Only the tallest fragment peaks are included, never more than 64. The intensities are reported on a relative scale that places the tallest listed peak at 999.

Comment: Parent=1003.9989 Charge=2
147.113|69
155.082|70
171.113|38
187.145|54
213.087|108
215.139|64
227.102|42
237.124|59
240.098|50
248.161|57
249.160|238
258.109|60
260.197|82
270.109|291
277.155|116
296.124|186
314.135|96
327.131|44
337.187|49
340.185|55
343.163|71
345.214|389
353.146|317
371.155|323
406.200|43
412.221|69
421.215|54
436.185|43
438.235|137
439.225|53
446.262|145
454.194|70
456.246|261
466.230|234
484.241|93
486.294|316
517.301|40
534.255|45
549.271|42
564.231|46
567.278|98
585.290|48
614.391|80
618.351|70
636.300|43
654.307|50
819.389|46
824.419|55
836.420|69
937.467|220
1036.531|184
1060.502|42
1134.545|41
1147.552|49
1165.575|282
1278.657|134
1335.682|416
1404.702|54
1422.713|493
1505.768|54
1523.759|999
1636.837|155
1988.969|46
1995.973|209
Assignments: 147.113 -> y1; 155.082 -> b2; 171.113 -> int(GL); 187.145 -> int(TI-CO); 213.087 -> int(PD); 215.139 -> int(TI); 248.161 -> y2; 270.109 -> b3; 296.124 -> int(PDT-H2O); 314.135 -> int(PDT); 343.163 -> a4; 345.214 -> y3; 353.146 -> b4-H2O; 371.155 -> b4; 446.262 -> y4; 456.246 -> a5; 466.230 -> b5-H2O; 484.241 -> b5; 517.301 -> y5; 567.278 -> b6-H2O; 585.290 -> b6; 618.351 -> y6; 654.307 -> b7-H2O; 819.389 -> y7-NH3; 824.419 -> b9-H2O; 836.420 -> y7; 937.467 -> y8; 1036.531 -> y9; 1165.575 -> y10; 1278.657 -> y11; 1335.682 -> y12; 1404.702 -> y13-H2O; 1422.713 -> y13; 1523.759 -> y14; 1636.837 -> y15
Possible identities:
#1 GPDTITSGLEVTW[Dioxidation]TATPTK (prob. 90%)
Elemental formula: C87H139N21O33
Backbone bonds with an ion: 17 of 18
Measured neutral mass: 2005.983 Da

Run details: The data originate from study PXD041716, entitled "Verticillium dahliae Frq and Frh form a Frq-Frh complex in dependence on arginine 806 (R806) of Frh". This sample is of Verticillium dahliae JR2 origin. The sample: strain: JR2; material: mycelium; medium: simulated xylem medium; time: 2 days; extract: GFP pull-down eluate. Peptides were generated by digestion with trypsin. The mass spectrometer used for acquisition was Q Exactive HF. Peaks come from MaxQuant's processed lists, in which most multiply charged fragments are given as 1+.